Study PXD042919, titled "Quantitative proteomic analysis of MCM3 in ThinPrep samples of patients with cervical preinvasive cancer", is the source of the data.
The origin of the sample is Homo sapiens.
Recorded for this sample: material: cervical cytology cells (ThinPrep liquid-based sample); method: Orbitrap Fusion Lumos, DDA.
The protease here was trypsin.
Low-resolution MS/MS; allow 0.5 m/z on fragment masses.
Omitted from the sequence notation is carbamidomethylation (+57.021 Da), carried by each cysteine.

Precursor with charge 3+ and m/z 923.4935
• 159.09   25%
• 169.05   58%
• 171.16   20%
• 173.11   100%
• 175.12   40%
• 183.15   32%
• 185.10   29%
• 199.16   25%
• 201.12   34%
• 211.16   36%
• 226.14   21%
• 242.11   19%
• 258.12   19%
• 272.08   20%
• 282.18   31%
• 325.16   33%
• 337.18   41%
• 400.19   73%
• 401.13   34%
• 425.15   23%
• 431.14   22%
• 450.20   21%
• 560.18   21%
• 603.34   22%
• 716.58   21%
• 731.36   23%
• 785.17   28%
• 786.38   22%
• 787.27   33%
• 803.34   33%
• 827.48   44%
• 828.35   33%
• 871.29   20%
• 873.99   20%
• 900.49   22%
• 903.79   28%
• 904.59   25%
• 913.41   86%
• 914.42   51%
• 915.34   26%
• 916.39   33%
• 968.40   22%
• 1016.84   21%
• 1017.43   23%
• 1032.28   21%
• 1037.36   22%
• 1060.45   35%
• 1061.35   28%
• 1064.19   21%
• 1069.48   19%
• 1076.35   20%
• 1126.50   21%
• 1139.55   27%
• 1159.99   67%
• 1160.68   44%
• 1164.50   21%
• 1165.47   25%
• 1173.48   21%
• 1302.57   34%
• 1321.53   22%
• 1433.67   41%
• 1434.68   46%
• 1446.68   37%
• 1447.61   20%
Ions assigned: 175.12 [y_1 +R], 900.49 [y_7], 1037.36 [y_8 +H], 1433.67 [y_11 +PLW], 916.39 [y_15^2+], 1017.43 [y_17^2+ +AM], 1159.99 [y_20^2+ +PTS], 169.05 [b_2 +PA], 337.18 [b_4 +PA], 450.20 [b_5 +L], 159.09 [W immonium], 1434.68 [y_11 iso1]
Suggested sequence: PAPALPTSAMAVQ[Deamidated]VPLWHHYLQAIR
Confidence: moderate
Observed mass: 2767.459 Da